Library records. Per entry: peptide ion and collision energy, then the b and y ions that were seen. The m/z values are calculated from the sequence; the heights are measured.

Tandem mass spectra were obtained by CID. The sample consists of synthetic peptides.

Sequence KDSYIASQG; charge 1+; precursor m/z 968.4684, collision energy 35
331.16 2 b3
362.17 4 y4
475.25 7 y5
494.22 8 b4
607.31 64 b5
638.31 7 y6
678.35 73 b6
725.35 9 y7
765.38 58 b7
840.37 10 y8
893.44 100 b8

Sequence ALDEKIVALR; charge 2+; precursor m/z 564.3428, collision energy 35
175.12 10 y1
185.13 11 b2
288.20 8 y2
300.16 20 b3
350.25 9 y6++
359.24 39 y3
414.77 35 y7++
429.20 22 b4
458.31 86 y4
472.28 96 y8++
528.82 27 y9++
557.29 8 b5
571.39 100 y5
670.38 35 b6
699.49 56 y6
769.45 20 b7
828.53 29 y7
840.48 6 b8
943.56 41 y8
953.57 11 b9

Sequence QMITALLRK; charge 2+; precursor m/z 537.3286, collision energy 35
260.11 7 b2
303.21 3 y2
373.19 7 b3
407.78 3 y7++
416.30 7 y3
464.28 10 b8++
473.30 7 y8++
474.24 3 b4
529.38 100 y4
600.42 7 y5
701.47 17 y6
814.55 13 y7
927.54 3 b8